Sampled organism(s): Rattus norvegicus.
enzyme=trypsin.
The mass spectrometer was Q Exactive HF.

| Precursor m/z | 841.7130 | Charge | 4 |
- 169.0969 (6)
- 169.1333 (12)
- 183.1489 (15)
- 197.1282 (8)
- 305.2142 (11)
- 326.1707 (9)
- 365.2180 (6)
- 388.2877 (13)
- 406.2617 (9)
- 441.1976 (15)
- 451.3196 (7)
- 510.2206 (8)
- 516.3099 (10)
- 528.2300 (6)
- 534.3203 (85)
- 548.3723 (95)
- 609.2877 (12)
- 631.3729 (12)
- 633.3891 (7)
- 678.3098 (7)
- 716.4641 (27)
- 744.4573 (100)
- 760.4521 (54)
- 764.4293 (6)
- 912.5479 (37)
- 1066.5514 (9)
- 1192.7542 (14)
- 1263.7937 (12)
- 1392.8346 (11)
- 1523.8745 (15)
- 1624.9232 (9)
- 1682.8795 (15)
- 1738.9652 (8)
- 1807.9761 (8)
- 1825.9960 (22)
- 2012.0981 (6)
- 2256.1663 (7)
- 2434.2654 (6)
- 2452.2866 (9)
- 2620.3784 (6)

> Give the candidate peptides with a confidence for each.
{"[+304.2071]-TQPIPAPVEDSVSNTMEAK[+304.2071]PDPK[+304.2071]": "almost certain"}

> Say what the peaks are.
int(PA) (169.10); int(PV-CO) (169.13); int(PV) (197.13); whole tag (305.21); int(PVE) (326.17); int(PAPV) (365.22); b1+ (406.26); int(PVED) (441.20); y1+ (451.32); b2-H2O+ (516.31); int(PVEDS) (528.23); b2+ (534.32); y2+ (548.37); int(PAPVED) (609.29); b3+ (631.37); int(EAK[+304.2071]) (633.39); a4+ (716.46); b4+ (744.46); y4+ (760.45); int(MEAK[+304.2071]) (764.43); b6+ (912.55); y5+ (1192.75); y6+ (1263.79); y7+ (1392.83); y8+ (1523.87); y9+ (1624.92); y10+ (1738.97); y11-H2O+ (1807.98); y11+ (1826.00); y13+ (2012.10); y15+ (2256.17); y17-H2O+ (2434.27); y17+ (2452.29); y19+ (2620.38)

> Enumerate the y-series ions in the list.
y1, y2, y4, y5, y6, y7, y8, y9, y10, y11, y13, y15, y17 and y19.